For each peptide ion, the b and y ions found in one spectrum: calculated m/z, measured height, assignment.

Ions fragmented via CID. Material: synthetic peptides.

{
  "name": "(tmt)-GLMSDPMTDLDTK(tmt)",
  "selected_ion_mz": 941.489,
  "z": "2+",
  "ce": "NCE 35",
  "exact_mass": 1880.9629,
  "peaks": {"733.375": [100, "b5+"], "1149.602": [80, "y8+"], "477.323": [36, "y2+"], "1405.654": [24, "b11+"], "705.434": [22, "y4+"], "1177.543": [18, "b9+"], "531.316": [8, "b3+"], "400.276": [7, "b2+"], "618.348": [6, "b4+"], "1351.661": [5, "y10+"], "376.276": [4, "y1+"], "592.350": [4, "y3+"], "820.461": [4, "y5+"], "1264.629": [4, "y9+"], "921.509": [3, "y6+"], "1482.702": [3, "y11+"], "287.192": [2, "b1+"], "961.468": [2, "b7+"], "1290.627": [2, "b10+"], "1506.702": [2, "b12+"], "1052.550": [1, "y7+"], "1062.516": [1, "b8+"]}
}

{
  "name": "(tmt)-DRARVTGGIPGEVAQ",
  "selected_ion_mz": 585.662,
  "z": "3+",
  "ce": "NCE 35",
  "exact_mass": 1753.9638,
  "peaks": {"804.955": [100, "b14++"], "719.902": [68, "b12++"], "770.404": [47, "y8+"], "769.436": [42, "b13++"], "578.343": [7, "b9++"], "218.114": [6, "y2+"], "600.299": [5, "y6+"], "655.381": [3, "b11++"], "705.894": [3, "y14++"], "521.801": [2, "b8++"], "627.844": [2, "y13++"]}
}

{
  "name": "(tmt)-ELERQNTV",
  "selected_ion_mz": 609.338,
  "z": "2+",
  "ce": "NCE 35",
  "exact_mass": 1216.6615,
  "peaks": {"550.799": [100, "b7++"], "500.275": [62, "b6++"], "601.339": [60, "b3+"], "443.253": [23, "b5++"], "757.441": [23, "b4+"], "379.224": [22, "b4++"], "885.499": [11, "b5+"], "999.542": [9, "b6+"], "219.134": [4, "y2+"], "461.235": [4, "y4+"], "359.213": [2, "b1+"], "430.235": [2, "y7++"], "333.177": [1, "y3+"], "472.297": [1, "b2+"], "1100.590": [1, "b7+"]}
}

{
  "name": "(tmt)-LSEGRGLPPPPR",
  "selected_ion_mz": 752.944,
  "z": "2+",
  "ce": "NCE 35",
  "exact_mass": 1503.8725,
  "peaks": {"563.330": [100, "y5+"], "942.557": [88, "b7+"], "617.361": [76, "b10++"], "568.835": [74, "b9++"], "559.329": [56, "b3+"], "733.436": [54, "y7+"], "665.888": [52, "b11++"], "946.558": [44, "y9+"], "676.414": [38, "y6+"], "473.783": [36, "y9++"], "1330.768": [28, "b11+"], "520.309": [26, "b8++"], "772.451": [24, "b5+"], "343.254": [18, "b1+"], "829.473": [18, "b6+"], "466.277": [16, "y4+"], "1039.610": [16, "b8+"], "430.286": [14, "b2+"], "1136.662": [12, "b9+"], "369.224": [8, "y3+"], "471.782": [8, "b7++"], "581.820": [8, "y11++"], "616.350": [8, "b4+"], "538.304": [6, "y10++"], "1162.633": [6, "y11+"], "1233.715": [6, "b10+"], "272.172": [4, "y2+"], "415.240": [4, "b6++"], "889.537": [2, "y8+"], "1075.601": [2, "y10+"]}
}

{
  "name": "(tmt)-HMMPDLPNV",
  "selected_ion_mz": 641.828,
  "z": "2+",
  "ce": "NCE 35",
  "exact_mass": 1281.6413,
  "peaks": {"954.474": [100, "b6+"], "329.182": [45, "y3+"], "583.288": [45, "b8++"], "629.310": [27, "b3+"], "654.346": [15, "y6+"], "841.390": [13, "b5+"], "477.741": [10, "b6++"], "526.267": [8, "b7++"], "442.266": [7, "y4+"], "421.199": [4, "b5++"], "498.270": [3, "b2+"], "232.129": [2, "y2+"], "785.386": [2, "y7+"], "367.229": [1, "b1+"]}
}

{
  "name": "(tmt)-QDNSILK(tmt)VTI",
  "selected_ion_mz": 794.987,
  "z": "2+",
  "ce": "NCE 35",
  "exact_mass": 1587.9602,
  "peaks": {"678.916": [100, "b8++"], "629.382": [95, "b7++"], "729.440": [48, "b9++"], "473.256": [36, "b2+"], "1116.719": [29, "y8+"], "689.476": [14, "y4+"], "900.499": [14, "b6+"], "1231.746": [11, "y9+"], "674.331": [9, "b4+"], "802.560": [9, "y5+"], "358.229": [8, "b1+"], "787.415": [7, "b5+"], "587.299": [6, "b3+"], "915.644": [5, "y6+"], "1002.676": [5, "y7+"], "558.863": [1, "y8++"]}
}

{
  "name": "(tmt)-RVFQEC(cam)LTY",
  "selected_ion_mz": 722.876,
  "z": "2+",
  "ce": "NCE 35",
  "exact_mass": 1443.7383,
  "peaks": {"632.408": [100, "b3+"], "581.816": [59, "b7++"], "525.274": [56, "b6++"], "445.258": [21, "b5++"], "1162.624": [18, "b7+"], "889.509": [14, "b5+"], "760.467": [9, "b4+"], "283.129": [8, "y2+"], "1049.540": [7, "b6+"], "386.271": [5, "b1+"], "632.339": [5, "b8++"], "380.737": [3, "b4++"], "1263.672": [3, "b8+"], "485.340": [2, "b2+"], "556.244": [2, "y4+"]}
}

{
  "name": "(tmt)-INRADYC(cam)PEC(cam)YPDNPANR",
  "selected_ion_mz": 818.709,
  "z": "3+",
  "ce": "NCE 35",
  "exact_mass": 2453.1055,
  "peaks": {"783.374": [100, "y7+"], "799.462": [80, "b5+"], "571.295": [35, "y5+"], "942.416": [33, "b13++"], "400.235": [24, "b5++"], "674.829": [14, "b9++"], "754.845": [14, "b10++"], "999.438": [12, "b14++"], "1235.511": [10, "y10+"], "561.782": [8, "b7++"], "746.801": [8, "y12++"], "946.438": [8, "y8+"], "457.297": [6, "b2+"], "836.376": [6, "b11++"], "962.526": [6, "b6+"], "1106.468": [6, "y9+"], "1140.504": [6, "b17++"], "1332.564": [6, "y11+"], "1655.658": [6, "y13+"], "473.723": [4, "y8++"], "666.786": [4, "y11++"], "684.435": [4, "b4+"], "686.322": [4, "y6+"], "884.903": [4, "b12++"], "1056.437": [4, "y17++"], "1122.556": [4, "b7+"], "343.254": [2, "b1+"], "885.846": [2, "y14++"], "921.365": [2, "y15++"], "1047.964": [2, "b15++"]}
}

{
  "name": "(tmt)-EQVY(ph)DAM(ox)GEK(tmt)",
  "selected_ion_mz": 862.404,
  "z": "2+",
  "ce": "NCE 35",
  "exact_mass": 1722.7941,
  "peaks": {"944.396": [100, "b5+"], "780.412": [71, "y5+"], "829.369": [70, "b4+"], "1348.533": [30, "b9+"], "376.276": [28, "y1+"], "487.271": [23, "b2+"], "562.340": [19, "y3+"], "359.213": [16, "b1+"], "586.340": [14, "b3+"], "1015.434": [14, "b6+"], "1138.469": [11, "y7+"], "1162.469": [9, "b7+"], "1237.537": [9, "y8+"], "895.439": [7, "y6+"], "619.272": [6, "y8++"], "505.318": [5, "y2+"], "709.375": [4, "y4+"], "1219.490": [4, "b8+"], "683.302": [1, "y9++"]}
}

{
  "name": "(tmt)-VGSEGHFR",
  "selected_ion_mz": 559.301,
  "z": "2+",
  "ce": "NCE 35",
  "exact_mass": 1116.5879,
  "peaks": {"516.268": [100, "y4+"], "789.364": [78, "y7+"], "398.711": [77, "b6++"], "602.335": [74, "b4+"], "796.415": [48, "b6+"], "659.356": [40, "b5+"], "943.484": [37, "b7+"], "329.239": [31, "b1+"], "472.245": [27, "b7++"], "175.119": [18, "y1+"], "473.292": [16, "b3+"], "386.260": [10, "b2+"], "322.187": [8, "y2+"], "459.246": [8, "y3+"], "732.342": [8, "y6+"], "645.310": [6, "y5+"], "366.675": [2, "y6++"], "323.159": [1, "y5++"]}
}

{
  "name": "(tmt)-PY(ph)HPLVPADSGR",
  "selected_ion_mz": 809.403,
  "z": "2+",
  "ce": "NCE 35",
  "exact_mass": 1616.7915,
  "peaks": {"602.289": [100, "y6+"], "1016.517": [98, "b6+"], "911.495": [49, "y9+"], "1299.634": [41, "b9+"], "707.312": [40, "b3+"], "917.448": [31, "b5+"], "319.172": [30, "y3+"], "701.358": [28, "y7+"], "570.253": [8, "b2+"], "1048.553": [7, "y10+"], "301.648": [6, "y6++"], "722.347": [4, "b11++"], "1443.687": [4, "b11+"], "434.199": [3, "y4+"], "524.780": [3, "y10++"], "1184.607": [3, "b8+"], "505.237": [2, "y5+"], "508.762": [2, "b6++"], "650.320": [2, "b9++"], "592.807": [1, "b8++"], "646.295": [1, "y11++"], "814.442": [1, "y8+"], "1113.570": [1, "b7+"], "1291.583": [1, "y11+"]}
}